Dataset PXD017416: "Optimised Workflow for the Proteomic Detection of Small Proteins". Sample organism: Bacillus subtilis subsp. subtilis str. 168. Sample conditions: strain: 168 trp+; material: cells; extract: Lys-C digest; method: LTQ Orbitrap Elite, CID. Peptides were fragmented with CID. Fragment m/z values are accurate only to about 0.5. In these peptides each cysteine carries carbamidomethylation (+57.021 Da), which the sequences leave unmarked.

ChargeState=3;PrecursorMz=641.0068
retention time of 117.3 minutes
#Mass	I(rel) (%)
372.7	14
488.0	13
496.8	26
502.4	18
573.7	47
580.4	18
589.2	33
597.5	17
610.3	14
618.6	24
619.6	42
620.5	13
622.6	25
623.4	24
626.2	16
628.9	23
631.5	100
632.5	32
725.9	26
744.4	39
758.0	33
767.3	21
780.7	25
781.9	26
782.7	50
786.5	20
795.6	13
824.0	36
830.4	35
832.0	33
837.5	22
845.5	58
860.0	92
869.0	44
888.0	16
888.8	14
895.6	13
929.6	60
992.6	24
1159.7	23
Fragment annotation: y6++ = 372.7; y8-H2O++ = 488.0; y8++ = 496.8; y4 = 502.4; b11-H2O++ = 580.4; b11++ = 589.2; y5 = 631.5; y5 isotope = 632.5; y6 = 744.4; b14++ or y13++ = 767.3; y14-H2O++ = 786.5; y14++ = 795.6; b15++ = 824.0; b8 = 830.4; y7 = 845.5; y15++ = 869.0; b16++ = 888.0; y16-H2O++ = 895.6; b9 = 929.6; y8 = 992.6
Peptide matches:
1) IAFGPTENVFTIENLQK (prob. 99%)
PTMs: none | Theoretical neutral mass: 1919.9993 Da | Error: -0.4 ppm | Share of listed intensity explained: 52% | Backbone bonds with an ion: 10 of 16 | Protein: Manganese transport system ATP-binding protein MntB (mntB, O34338) | Organism: Bacillus subtilis